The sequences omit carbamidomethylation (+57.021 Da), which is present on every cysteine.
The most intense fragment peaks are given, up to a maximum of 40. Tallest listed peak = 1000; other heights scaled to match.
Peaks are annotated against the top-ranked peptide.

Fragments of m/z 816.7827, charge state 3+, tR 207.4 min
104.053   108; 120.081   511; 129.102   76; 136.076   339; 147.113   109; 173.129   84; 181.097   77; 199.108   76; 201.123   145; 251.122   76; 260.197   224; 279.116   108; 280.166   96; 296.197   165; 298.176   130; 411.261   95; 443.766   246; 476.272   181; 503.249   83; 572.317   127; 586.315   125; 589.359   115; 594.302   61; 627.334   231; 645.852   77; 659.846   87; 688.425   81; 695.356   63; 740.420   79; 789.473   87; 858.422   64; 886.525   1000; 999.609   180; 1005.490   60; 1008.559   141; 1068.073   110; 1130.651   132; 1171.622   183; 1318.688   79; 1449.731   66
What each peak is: 147.113 (y1) | 260.197 (y2) | 476.272 (y4) | 589.359 (y5) | 688.425 (y6) | 789.473 (y7) | 886.525 (y8) | 443.766 (y8^2+) | 999.609 (y9) | 1130.651 (y10) | 1068.073 (y19^2+) | 201.123 (b2) | 411.261 (b4) | 1008.559 (b10) | 1171.622 (b11) | 586.315 (b11^2+) | 1318.688 (b12) | 659.846 (b12^2+) | 1449.731 (b13) | 129.102 (y1-H2O) | 296.197 (b3-H2O) | 173.129 (a2) | 181.097 (internal PT-H2O) | 199.108 (internal PT) | 251.122 (internal FM-CO) | 279.116 (internal FM) | 280.166 (internal SLP-H2O) | 298.176 (internal SLP) | 627.334 (internal PTVITD) | 104.053 (M immonium) | 120.081 (F immonium) | 136.076 (Y immonium)
Candidates, best first:
1. LSLPARNQAGYFMLPTVITDIK - confident
PTMs: none; Formula: C112H182N28O31S; Calculated mass: 2447.3247 Da; Error: +0.7 ppm; Matched intensity: 90%; Cleavages seen: 14 of 21; Taxon: Homo sapiens; Neutral mass: 2447.326 Da

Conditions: Biological source: Homo sapiens. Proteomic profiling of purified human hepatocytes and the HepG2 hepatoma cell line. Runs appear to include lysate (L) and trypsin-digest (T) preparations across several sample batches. Digestion protease: trypsin. The spectra were recorded with HCD fragmentation.